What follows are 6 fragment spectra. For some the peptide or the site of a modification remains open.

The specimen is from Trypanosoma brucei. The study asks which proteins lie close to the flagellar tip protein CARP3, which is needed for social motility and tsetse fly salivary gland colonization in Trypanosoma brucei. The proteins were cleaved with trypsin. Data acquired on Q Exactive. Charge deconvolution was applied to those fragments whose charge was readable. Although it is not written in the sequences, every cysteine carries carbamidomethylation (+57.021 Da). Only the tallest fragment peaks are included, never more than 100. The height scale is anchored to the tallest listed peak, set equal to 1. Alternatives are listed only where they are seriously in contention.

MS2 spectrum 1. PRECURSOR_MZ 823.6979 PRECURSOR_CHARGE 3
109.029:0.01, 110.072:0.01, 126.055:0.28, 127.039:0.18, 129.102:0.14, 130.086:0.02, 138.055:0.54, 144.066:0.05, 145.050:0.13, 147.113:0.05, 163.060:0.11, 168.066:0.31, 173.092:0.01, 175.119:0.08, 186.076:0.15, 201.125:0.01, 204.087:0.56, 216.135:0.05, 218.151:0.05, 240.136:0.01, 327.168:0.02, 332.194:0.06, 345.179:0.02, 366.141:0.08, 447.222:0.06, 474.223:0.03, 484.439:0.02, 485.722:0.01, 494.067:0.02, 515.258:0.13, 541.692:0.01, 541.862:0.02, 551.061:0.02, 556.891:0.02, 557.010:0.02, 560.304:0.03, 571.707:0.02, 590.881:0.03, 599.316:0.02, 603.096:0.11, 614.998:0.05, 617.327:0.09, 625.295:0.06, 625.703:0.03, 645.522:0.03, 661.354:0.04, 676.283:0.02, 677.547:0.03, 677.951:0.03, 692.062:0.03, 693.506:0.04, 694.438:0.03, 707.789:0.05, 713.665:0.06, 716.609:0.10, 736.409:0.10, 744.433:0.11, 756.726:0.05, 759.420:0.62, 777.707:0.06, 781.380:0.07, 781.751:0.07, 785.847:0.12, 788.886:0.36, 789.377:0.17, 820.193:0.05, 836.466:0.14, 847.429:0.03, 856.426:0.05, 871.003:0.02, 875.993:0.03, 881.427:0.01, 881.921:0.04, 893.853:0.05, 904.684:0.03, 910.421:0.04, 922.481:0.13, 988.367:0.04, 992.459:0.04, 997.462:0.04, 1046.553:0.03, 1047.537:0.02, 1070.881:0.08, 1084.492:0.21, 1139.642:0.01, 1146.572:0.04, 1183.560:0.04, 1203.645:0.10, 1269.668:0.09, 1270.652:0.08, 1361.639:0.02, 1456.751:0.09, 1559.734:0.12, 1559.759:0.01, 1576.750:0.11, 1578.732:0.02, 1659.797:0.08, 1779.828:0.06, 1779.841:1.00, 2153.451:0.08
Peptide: SKEEAAN(+892.32)WTLDNAK
Assignment confidence: good
Could also be: none
Monoisotopic mass: 2468.0701 Da
Order not shown by the fragments: S1-K2, A5-N7
Ion assignments:
129.102  y1-H2O+
130.086  y1-NH3+
138.055  HexNAc fragment
144.066  HexNAc fragment
147.113  y1+
168.066  HexNAc-2H2O
173.092  b3++
186.076  HexNAc-H2O
201.125  y2-NH3+
204.087  HexNAc
216.135  b2+
218.151  y2+
327.168  b3-H2O+
332.194  y3+
345.179  b3+
366.141  HexHexNAc
447.222  y4+
474.223  b4+
560.304  y5+
661.354  y6+
788.886  Y0++
847.429  y7+
1361.639  y12+
1779.841  Y1+

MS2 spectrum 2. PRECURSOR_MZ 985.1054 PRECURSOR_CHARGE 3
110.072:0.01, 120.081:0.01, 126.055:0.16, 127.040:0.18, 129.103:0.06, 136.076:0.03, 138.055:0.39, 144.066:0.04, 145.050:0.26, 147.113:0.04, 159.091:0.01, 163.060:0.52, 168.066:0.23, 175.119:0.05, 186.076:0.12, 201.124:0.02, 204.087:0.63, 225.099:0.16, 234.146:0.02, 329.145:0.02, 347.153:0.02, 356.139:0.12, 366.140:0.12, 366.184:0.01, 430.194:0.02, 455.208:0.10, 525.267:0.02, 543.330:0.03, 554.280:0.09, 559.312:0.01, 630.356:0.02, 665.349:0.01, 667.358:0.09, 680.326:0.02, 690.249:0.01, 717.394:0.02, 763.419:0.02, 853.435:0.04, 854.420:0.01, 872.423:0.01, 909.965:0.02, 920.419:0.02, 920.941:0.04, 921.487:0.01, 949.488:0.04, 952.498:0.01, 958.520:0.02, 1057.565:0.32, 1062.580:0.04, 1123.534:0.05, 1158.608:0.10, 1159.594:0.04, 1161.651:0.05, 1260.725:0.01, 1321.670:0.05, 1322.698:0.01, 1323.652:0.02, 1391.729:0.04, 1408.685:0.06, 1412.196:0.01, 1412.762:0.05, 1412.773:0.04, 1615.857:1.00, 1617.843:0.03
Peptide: SHMVVLWVN(+1540.53)ISK
Assignment confidence: good
Could also be: none
Monoisotopic mass: 2952.2931 Da
Order not shown by the fragments: S1-H2, N9-I10
Ion assignments:
110.072  imm. H
129.103  y1-H2O+
138.055  HexNAc fragment
144.066  HexNAc fragment
147.113  y1+
159.091  imm. W
168.066  HexNAc-2H2O
186.076  HexNAc-H2O
201.124  int. IS
204.087  HexNAc
225.099  b2+
234.146  y2+
356.139  b3+
366.140  HexHexNAc
455.208  b4+
525.267  b9-NH3++
554.280  b5+
667.358  b6+
853.435  b7+
909.965  Y2++
952.498  b8+
1412.773  Y0+
1615.857  Y1+

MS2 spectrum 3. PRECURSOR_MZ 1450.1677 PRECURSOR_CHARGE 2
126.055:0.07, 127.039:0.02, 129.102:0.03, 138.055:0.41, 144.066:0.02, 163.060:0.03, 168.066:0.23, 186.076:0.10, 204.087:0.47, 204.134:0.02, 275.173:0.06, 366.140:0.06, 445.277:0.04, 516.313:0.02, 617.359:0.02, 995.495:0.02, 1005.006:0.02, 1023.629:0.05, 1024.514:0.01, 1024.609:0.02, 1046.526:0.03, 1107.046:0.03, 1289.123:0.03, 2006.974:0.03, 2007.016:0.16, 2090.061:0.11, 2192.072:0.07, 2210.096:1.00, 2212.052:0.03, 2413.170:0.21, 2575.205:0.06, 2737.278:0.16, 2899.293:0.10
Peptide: ALTGAETAEFRN(+892.32)ETAGIAGK
Assignment confidence: good
Could also be: none
Monoisotopic mass: 2898.3241 Da
Order not shown by the fragments: A1-E13, G16-I17, G19-K20
Ion assignments:
129.102  y1-H2O+
138.055  HexNAc fragment
144.066  HexNAc fragment
168.066  HexNAc-2H2O
186.076  HexNAc-H2O
204.087  HexNAc
204.134  y2+
275.173  y3+
366.140  HexHexNAc
445.277  y5+
516.313  y6+
617.359  y7+
2007.016  Y0+
2210.096  Y1+
2413.170  Y2+
2575.205  Y3+
2737.278  Y4+

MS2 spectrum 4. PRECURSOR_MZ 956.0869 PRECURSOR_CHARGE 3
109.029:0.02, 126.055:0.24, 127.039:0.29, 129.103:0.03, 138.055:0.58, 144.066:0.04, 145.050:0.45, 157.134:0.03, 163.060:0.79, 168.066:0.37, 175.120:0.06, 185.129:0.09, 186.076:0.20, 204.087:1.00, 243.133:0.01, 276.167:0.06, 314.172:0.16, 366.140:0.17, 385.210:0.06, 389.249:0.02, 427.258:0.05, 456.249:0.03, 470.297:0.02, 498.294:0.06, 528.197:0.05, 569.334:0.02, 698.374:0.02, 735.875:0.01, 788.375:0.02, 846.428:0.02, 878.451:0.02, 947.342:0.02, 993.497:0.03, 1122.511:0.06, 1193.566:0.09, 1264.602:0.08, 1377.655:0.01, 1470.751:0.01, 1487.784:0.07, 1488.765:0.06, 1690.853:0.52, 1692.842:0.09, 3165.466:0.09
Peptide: LAELAAEDTAN(+1378.48)ITR
Assignment confidence: good
Could also be: none
Monoisotopic mass: 2865.2384 Da
Order not shown by the fragments: L1-A2, D8-N11
Ion assignments:
138.055  HexNAc fragment
144.066  HexNAc fragment
157.134  a2+
168.066  HexNAc-2H2O
175.120  y1+
185.129  b2+
186.076  HexNAc-H2O
204.087  HexNAc
243.133  int. EL
276.167  y2+
314.172  b3+
366.140  HexHexNAc
385.210  int. AELA
389.249  y3+
427.258  b4+
470.297  a5+
498.294  b5+
528.197  Hex2HexNAc
569.334  b6+
698.374  b7+
1487.784  Y0+
1690.853  Y1+

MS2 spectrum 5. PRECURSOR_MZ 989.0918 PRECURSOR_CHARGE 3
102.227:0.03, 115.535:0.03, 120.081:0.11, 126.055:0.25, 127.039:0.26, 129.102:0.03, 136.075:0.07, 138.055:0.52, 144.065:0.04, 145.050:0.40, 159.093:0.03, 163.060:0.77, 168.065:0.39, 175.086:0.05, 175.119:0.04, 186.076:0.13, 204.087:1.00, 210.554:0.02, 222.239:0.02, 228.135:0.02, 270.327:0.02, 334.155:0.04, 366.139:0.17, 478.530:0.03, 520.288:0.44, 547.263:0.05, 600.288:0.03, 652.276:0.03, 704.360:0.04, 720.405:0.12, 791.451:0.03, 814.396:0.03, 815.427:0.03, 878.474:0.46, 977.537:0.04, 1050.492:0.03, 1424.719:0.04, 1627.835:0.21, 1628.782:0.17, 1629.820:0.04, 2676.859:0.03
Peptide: no confident match

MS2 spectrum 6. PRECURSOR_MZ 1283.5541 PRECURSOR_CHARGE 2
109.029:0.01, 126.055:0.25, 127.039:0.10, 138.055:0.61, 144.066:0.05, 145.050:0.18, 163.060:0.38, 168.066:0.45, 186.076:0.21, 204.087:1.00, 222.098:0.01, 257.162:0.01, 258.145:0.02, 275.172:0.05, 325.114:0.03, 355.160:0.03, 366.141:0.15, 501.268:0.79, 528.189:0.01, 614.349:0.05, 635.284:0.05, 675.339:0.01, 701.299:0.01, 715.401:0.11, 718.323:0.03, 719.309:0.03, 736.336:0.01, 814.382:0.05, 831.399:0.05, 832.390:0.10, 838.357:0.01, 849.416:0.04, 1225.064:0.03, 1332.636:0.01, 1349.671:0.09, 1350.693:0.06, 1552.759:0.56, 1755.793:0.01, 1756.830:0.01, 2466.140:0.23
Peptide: FMEN(+1216.42)ITIPEQK
Assignment confidence: good
Could also be: none
Monoisotopic mass: 2565.0926 Da
Order not shown by the fragments: F1-I5, P8-E9, Q10-K11
Ion assignments:
138.055  HexNAc fragment
144.066  HexNAc fragment
168.066  HexNAc-2H2O
186.076  HexNAc-H2O
204.087  HexNAc
257.162  y2-H2O+
258.145  y2-NH3+
275.172  y2+
355.160  int. PEQ
366.141  HexHexNAc
501.268  y4+
528.189  Hex2HexNAc
614.349  y5+
635.284  b5+
675.339  Y0++
715.401  y6+
718.323  b6-H2O+
719.309  b6-NH3+
736.336  b6+
831.399  b7-H2O+
832.390  b7-NH3+
849.416  b7+
1349.671  Y0+
1552.759  Y1+